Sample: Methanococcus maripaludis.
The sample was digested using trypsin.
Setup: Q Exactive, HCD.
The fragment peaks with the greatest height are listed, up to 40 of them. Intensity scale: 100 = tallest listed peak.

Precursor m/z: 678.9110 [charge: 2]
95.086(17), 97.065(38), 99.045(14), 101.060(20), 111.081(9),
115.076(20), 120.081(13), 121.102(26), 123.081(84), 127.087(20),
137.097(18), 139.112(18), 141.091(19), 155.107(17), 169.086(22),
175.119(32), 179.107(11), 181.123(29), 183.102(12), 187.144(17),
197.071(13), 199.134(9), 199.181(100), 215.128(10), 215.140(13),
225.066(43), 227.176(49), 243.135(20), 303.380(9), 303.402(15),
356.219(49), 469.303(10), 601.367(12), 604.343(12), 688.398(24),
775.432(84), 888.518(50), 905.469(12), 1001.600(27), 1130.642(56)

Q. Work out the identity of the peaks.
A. 175.119 is y1 +R, 601.367 is y5, 688.398 is y6 +S, 775.432 is y7 +S, 888.518 is y8 +I, 1001.600 is y9 +L, 1130.642 is y10 +E, 227.176 is b2 +LI, 356.219 is b3 +E, 469.303 is b4 +L, 199.181 is a2, 215.140 is int. IE-CO, 243.135 is int. IE

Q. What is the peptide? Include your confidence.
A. LIELISSAELIR (very high, 99%)